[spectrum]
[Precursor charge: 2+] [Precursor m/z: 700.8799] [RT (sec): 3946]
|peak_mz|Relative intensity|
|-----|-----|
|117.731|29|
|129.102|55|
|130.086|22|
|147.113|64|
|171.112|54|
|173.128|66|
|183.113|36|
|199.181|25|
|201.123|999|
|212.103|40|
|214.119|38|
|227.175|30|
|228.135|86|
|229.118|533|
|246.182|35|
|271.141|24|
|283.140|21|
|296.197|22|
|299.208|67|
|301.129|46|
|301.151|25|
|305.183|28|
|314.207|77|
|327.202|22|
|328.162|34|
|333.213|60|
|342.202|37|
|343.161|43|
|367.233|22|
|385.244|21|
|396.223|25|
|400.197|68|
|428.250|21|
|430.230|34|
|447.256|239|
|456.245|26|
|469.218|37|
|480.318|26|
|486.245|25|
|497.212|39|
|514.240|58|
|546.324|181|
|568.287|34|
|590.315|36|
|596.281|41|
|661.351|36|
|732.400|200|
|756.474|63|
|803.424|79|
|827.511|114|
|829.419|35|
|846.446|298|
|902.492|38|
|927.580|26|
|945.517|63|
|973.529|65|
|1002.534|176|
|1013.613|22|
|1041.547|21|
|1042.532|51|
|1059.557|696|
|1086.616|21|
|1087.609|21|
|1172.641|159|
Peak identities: 147.11 = y1 | 246.18 = y2 | 333.21 = y3 | 447.26 = y4 | 546.32 = y5 | 732.40 = y6 | 846.45 = y7 | 945.52 = y8 | 1002.53 = y9 | 1059.56 = y10 | 1172.64 = y11 | 229.12 = b2 | 342.20 = b3 | 456.25 = b5 | 129.10 = y1-H2O | 130.09 = y1-NH3 | 430.23 = y4-NH3 | 829.42 = y7-NH3 | 1041.55 = y10-H2O | 1042.53 = y10-NH3 | 201.12 = a2 | 314.21 = a3 | 428.25 = a5 | 171.11 = int IG | 199.18 = int II-CO | 214.12 = int VN | 227.18 = int II | 228.14 = int IGG | 271.14 = int GVN | 283.14 = int VNS-H2O | 301.13 = int NW | 301.15 = int VNS | 327.20 = int IGGV | 328.16 = int GGVN | 400.20 = int VNW | 514.24 = int NWVN
ID: DIIGGVNWVNSVK [confident]
Modified residues: none | Formula: C63H101N17O19 | Explained intensity: 80% | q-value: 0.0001 | Species: Dehalobacter restrictus | Residues whose order the peaks leave open: D1-I2

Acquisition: The sample originates from Dehalobacter restrictus. The digestion used trypsin. Recorded with HCD fragmentation (instrument: Orbitrap Exploris 480).